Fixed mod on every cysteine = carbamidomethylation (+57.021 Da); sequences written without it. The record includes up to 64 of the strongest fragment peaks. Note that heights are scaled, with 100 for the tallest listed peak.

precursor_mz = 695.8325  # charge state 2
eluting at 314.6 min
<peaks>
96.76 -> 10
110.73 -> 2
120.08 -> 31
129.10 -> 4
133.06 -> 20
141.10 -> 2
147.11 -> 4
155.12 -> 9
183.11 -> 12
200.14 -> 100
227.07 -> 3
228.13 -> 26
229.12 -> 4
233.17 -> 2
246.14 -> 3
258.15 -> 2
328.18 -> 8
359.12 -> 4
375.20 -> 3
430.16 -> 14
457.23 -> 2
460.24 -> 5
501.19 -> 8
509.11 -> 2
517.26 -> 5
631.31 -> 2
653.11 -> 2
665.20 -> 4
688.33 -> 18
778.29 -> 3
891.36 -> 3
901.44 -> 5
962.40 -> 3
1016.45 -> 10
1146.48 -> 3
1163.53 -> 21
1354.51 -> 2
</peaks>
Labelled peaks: y1 +K 147.11, y4 +PSE 460.24, y5 +G 517.26, y6 +N 631.31, y7 +G 688.33, y9 +NV 901.44, y10 +D 1016.45, y11 +F 1163.53, b2 +NI 228.13, b3 +F 375.20, y1-H2O 129.10, y2-H2O 258.15, a2 200.14, imm F 120.08
What it could be:
1. NIFDNVGNGPSEK [0.99]
PTMs: none
Theoretical neutral mass: 1389.6525 Da
Error: -1.4 ppm
Matched intensity: 65%
Backbone bonds with an ion: 8 of 12
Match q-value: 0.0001
From protein: V-type proton ATPase subunit (TRIADDRAFT_37067, B3RJ29)
Residues: 275-287

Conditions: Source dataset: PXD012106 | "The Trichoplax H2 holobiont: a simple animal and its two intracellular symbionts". Sample: Trichoplax sp. H2. Sample details: material: whole animals. Protease used: trypsin. Which instrument and fragmentation? Q Exactive and HCD.